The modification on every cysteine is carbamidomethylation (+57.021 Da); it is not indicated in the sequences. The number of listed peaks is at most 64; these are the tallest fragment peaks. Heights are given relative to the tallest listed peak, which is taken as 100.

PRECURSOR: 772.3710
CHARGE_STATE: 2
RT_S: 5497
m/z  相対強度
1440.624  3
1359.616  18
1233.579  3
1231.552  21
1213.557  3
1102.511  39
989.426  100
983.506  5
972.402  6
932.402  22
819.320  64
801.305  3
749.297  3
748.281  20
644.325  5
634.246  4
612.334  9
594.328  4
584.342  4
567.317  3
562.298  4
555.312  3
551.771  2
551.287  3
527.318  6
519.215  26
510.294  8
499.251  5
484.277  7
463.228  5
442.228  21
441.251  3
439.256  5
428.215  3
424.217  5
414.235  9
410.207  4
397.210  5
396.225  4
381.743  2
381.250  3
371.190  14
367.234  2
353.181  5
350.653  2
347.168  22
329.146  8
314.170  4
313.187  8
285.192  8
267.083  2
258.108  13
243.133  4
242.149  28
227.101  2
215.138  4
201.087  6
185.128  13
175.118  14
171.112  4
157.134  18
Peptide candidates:
- ALGAELGIANDGDGDR (high, 99%)
Modified residues: none; Molecular formula: C62H102N20O26; Precursor mass error: +0.0 ppm; Backbone bonds with an ion: 12 of 15; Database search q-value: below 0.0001; Precursor neutral mass: 1542.727 Da
Fragment ions:
175.118,y1
347.168,y3
519.215,y5
634.246,y6
748.281,y7
819.320,y8
932.402,y9
989.426,y10
1102.511,y11
1231.552,y12
1359.616,y14
185.128,b2
242.149,b3
313.187,b4
442.228,b5
555.312,b6
612.334,b7
801.305,y8-H2O
972.402,y10-NH3
424.217,b5-H2O
594.328,b7-H2O
157.134,a2
285.192,a4
414.235,a5
527.318,a6
584.342,a7
171.112,internal LG
201.087,internal AE
215.138,internal EL-CO
243.133,internal EL
258.108,internal GAE
314.170,internal AEL
371.190,internal LGAE

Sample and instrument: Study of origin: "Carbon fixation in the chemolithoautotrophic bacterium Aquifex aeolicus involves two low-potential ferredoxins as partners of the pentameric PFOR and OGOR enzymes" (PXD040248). The sample was sourced from Aquifex aeolicus. Sample conditions: strain: VF5; material: cells; medium: SME mineral medium with thiosulfate under H2/CO2; time: late exponential phase; extract: total protein extract (5% SDS), S-Trap digestion. Digestion enzyme: trypsin. Mass spectrometer Q Exactive, fragmentation HCD.